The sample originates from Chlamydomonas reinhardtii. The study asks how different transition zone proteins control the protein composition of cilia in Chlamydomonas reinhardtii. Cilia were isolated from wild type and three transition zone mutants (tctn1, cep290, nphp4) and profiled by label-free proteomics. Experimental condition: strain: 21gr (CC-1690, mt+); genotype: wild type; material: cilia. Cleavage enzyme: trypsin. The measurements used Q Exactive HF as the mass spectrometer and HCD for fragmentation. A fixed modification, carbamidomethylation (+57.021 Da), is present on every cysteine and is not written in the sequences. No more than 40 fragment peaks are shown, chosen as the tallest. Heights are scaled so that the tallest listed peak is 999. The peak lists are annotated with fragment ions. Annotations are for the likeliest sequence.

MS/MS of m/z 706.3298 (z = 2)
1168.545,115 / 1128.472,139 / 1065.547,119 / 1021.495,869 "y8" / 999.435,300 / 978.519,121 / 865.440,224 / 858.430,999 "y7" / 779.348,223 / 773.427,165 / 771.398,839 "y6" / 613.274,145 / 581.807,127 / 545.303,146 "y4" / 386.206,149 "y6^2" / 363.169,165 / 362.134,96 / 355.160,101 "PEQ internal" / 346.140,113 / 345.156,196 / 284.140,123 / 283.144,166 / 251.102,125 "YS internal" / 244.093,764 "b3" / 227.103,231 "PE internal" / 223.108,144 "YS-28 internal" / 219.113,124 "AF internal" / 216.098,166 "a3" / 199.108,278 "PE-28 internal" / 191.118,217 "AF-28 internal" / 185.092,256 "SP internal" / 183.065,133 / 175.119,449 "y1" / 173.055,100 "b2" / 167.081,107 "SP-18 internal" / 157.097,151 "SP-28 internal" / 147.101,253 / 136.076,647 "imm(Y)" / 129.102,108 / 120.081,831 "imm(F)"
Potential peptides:
  GDAFYSPEQLER - very strong, 99%
PTMs: none | Formula: C62H90N16O22 | Error: +2.5 ppm | Intensity explained: 72% | Bonds covered: 7 of 11 | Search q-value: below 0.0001 | Taxon: Chlamydomonas reinhardtii | Order taken from the database: G1-D2, P7-E8, Q9-E11